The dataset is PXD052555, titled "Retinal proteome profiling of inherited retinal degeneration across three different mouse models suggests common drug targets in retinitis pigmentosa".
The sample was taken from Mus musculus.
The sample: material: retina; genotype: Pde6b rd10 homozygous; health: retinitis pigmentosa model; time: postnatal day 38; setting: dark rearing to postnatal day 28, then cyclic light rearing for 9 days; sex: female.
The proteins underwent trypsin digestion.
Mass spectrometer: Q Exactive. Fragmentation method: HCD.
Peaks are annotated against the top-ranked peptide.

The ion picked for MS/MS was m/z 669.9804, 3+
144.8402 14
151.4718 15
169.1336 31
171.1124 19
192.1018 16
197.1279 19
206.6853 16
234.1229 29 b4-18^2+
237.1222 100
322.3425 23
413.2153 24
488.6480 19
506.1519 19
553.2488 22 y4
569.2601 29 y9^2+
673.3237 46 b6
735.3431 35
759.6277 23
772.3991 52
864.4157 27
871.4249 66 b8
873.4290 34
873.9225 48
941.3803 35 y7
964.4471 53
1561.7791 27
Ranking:
- NRVDTSPTPVSWDVM(ox)C(cam)K	0.90
Modifications: oxidation on M15 and carbamidomethylation on C16
Bond coverage: 4 of 16
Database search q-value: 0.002
Precursor neutral mass: 2006.919 Da
Order not shown by the fragments: N1-S6, P7-T8, P9-V10, S11-D13, V14-K17